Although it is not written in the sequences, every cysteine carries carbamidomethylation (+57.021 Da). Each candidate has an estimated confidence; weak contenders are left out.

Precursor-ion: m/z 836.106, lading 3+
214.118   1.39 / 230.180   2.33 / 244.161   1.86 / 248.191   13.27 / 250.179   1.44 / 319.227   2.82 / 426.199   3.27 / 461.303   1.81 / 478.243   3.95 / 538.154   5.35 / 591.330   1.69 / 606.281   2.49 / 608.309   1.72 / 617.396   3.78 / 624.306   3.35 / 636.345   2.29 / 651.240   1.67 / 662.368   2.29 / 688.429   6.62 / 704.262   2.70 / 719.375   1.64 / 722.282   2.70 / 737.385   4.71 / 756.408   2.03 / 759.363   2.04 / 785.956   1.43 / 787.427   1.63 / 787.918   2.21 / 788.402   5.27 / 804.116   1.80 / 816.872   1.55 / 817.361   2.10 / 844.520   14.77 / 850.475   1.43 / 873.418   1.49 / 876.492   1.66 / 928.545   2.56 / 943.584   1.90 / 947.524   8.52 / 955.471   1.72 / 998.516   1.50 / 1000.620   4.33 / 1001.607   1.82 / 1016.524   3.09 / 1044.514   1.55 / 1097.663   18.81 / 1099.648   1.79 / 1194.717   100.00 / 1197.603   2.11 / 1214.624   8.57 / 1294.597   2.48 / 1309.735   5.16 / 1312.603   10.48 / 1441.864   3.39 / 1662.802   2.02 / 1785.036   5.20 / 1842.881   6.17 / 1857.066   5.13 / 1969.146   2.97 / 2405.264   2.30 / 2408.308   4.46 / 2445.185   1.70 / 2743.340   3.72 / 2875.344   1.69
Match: T[Phospho]PSGDLAITEK[Label:2H(4)]DPPGVGVAGVAAAPK[Label:2H(4)]
P(correct): 55%
Close rivals: TPS[Phospho]GDLAITEK[Label:2H(4)]DPPGVGVAGVAAAPK[Label:2H(4)], 45%
Protein match: Tyrosine-protein kinase ABL2 (ABL2, P42684)
Ions assigned (first sequence): 214.12 [GVG internal]; 230.18 [y2-H2O]; 248.19 [y2]; 319.23 [y3]; 461.30 [y5]; 478.24 [TEK[Label:2H(4)]D internal]; 538.15 [b5]; 617.40 [y7]; 624.31 [b7-H3PO4]; 651.24 [b6]; 688.43 [y8]; 704.26 [b7-H2O]; 722.28 [b7]; 737.39 [b8-H3PO4]; 785.96 [y17(2+)]; 817.36 [b8-H2O]; 844.52 [y10]; 928.55 [y20(2+)]; 943.58 [y11]; 1000.62 [y12]; 1097.66 [y13]; 1194.72 [y14]; 1214.62 [b12-H3PO4]; 1294.60 [b12-H2O]; 1309.74 [y15]; 1312.60 [b12]; 1441.86 [y16]; 1662.80 [b16]; 1785.04 [y19]; 1969.15 [y21]

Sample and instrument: The origin of the sample is Homo sapiens. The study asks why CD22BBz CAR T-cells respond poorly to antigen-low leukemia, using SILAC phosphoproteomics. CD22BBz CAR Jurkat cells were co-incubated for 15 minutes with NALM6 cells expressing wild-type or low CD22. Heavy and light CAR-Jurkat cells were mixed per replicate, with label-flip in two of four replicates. Digestion: trypsin. Run on Q Exactive HF-X. Peaks come from MaxQuant's processed lists, in which most multiply charged fragments are given as 1+.